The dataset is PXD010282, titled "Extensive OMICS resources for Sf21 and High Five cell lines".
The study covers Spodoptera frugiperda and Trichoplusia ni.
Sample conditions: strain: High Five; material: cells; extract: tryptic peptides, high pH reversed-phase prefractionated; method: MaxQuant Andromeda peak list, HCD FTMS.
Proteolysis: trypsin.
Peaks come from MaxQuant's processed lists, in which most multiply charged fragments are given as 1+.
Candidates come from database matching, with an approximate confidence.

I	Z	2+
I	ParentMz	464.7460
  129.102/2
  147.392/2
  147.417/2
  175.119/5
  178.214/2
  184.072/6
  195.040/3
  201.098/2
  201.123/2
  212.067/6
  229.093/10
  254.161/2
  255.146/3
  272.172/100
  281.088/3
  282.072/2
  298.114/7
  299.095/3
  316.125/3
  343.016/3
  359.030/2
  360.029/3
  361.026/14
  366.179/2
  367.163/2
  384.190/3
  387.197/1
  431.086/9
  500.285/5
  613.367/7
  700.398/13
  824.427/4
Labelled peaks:
175.119 y1 +R
272.172 y2 +P
387.197 y3 +D
500.285 y4 +I
613.367 y5 +L
700.398 y6 +S
229.093 b2 +NN
316.125 b3 +S
254.161 y2-H2O
255.146 y2-NH3
212.067 b2-NH3
298.114 b3-H2O
299.095 b3-NH3
201.098 a2
201.123 int(SL)
Interpretation: NNSLIDPR 99%
Modifications: none; Theoretical neutral mass: 927.4774 Da; Mass error: +0.1 ppm; Explained intensity: 73%; From protein: Golgin subfamily A member 2 (LOC113501252, A0A7E5WBU3); Measured neutral mass: 927.477 Da; Residues the ladder does not order: none